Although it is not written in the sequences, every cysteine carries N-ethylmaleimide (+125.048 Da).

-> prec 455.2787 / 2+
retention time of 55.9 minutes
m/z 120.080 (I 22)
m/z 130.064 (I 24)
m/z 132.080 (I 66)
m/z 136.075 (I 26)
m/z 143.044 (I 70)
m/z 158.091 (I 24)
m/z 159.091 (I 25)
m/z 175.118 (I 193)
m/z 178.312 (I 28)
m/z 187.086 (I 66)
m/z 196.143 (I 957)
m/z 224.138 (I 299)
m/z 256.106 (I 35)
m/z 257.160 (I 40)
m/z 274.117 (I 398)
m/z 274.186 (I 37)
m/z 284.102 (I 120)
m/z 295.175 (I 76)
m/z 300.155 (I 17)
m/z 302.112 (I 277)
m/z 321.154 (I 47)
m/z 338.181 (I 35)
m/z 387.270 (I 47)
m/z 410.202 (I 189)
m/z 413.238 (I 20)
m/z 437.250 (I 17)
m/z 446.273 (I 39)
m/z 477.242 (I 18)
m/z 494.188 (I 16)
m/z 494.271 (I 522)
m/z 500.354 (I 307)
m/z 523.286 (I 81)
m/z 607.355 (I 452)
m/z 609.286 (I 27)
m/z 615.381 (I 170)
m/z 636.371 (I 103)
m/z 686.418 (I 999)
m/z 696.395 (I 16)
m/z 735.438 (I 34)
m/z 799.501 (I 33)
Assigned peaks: nothing assigned
Best match: unassigned

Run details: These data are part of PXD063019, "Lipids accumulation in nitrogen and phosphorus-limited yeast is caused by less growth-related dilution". The study covers Yarrowia lipolytica and Rhodotorula toruloides. Experimental condition: strain: IFO0880; material: cells; method: label-free data-dependent acquisition, Orbitrap Fusion Lumos. Protease for the digest: trypsin. Peptide fragmentation: HCD.